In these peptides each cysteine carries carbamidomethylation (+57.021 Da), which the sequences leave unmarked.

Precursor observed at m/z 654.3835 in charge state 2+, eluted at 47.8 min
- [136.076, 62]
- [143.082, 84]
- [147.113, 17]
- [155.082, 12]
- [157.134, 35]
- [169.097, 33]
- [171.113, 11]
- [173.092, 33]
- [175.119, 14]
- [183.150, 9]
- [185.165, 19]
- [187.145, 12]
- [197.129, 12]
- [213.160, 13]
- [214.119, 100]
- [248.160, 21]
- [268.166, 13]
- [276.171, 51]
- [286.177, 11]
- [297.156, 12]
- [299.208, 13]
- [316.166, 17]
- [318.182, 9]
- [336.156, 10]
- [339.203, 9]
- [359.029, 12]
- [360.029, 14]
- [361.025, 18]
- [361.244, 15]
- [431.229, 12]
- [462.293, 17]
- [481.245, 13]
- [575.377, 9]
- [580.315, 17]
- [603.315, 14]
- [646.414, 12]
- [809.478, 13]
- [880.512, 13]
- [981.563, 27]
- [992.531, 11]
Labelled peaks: 147.113 y1, 248.160 y2, 361.244 y3, 462.293 y4, 575.377 y5, 646.414 y6, 809.478 y7, 880.512 y8, 981.563 y9, 143.082 b2, 214.119 b3, 155.082 internal-TA-H2O, 173.092 internal-TA, 268.166 internal-AIT-H2O, 286.177 internal-AIT, 336.156 internal-TAY, 136.076 immonium Y
Call: AAAITAYALTLTK (prob. 99%)
Modified residues: none
Share of listed intensity explained: 55%
Protein match: C4a anaphylatoxin (LOC100059239, A0A9L0R7H5)
Species: Equus caballus

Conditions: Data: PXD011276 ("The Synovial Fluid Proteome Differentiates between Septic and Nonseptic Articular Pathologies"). Species of origin: Equus caballus. Experimental condition: material: synovial fluid; health: healthy; collection: post mortem, abattoir; extract: ProteoMiner low-abundance protein enrichment, on-bead tryptic digest. The peptides come from proteins digested with trypsin. MS instrument: Q Exactive.